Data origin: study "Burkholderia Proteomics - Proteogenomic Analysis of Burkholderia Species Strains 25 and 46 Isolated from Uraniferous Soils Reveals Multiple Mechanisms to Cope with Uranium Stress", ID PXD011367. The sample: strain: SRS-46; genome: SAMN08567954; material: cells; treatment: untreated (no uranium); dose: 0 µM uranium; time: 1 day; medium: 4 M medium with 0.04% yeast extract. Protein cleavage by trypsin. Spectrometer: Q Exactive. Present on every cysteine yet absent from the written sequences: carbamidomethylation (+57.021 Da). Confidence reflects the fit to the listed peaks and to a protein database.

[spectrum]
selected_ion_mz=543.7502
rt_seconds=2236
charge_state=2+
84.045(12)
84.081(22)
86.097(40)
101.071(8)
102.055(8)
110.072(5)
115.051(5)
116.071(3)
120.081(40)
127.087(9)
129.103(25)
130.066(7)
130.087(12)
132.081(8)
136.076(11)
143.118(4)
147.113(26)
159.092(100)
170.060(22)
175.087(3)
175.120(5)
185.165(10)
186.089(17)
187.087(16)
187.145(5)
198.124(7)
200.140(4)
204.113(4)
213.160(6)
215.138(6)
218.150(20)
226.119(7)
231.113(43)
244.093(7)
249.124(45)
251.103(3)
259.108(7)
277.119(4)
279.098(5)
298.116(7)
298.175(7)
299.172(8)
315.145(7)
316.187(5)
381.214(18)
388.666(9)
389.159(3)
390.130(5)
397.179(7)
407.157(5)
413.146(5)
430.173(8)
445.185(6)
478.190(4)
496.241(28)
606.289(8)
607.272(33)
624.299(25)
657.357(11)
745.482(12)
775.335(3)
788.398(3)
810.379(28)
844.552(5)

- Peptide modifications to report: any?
  No modifications to list.

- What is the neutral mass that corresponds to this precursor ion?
  1085.486 Da; that is (m/z − 1.00728) times 2.

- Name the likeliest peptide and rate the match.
  EFWQDYAK [0.99]

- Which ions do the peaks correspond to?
  - 159.092: imm. W
- 249.124: a2
- 120.081: imm. F
- 607.272: y5-NH3
- 810.379: y6
- 496.241: y4
- 147.113: y1
- 129.103: y1-H2O
- 624.299: y5
- 84.081: imm. K-NH3
- 218.150: y2
- 381.214: y3
- 84.045: imm. E-H2O
- 130.087: y1-NH3
- 136.076: imm. Y
- 101.071: imm. Q
- 102.055: a1
- 606.289: y5-H2O
- 430.173: WQD internal
- 244.093: QD internal
- 315.145: WQ internal
- 397.179: y6-NH3^2
- 259.108: b2-H2O
- 445.185: b3-H2O
- 407.157: QDY internal
- 279.098: DY internal
- 200.140: y2-H2O
- 277.119: b2
- 251.103: DY-CO internal

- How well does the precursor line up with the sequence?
  The calculated m/z comes out at 543.7482, for an error of +3.7 ppm.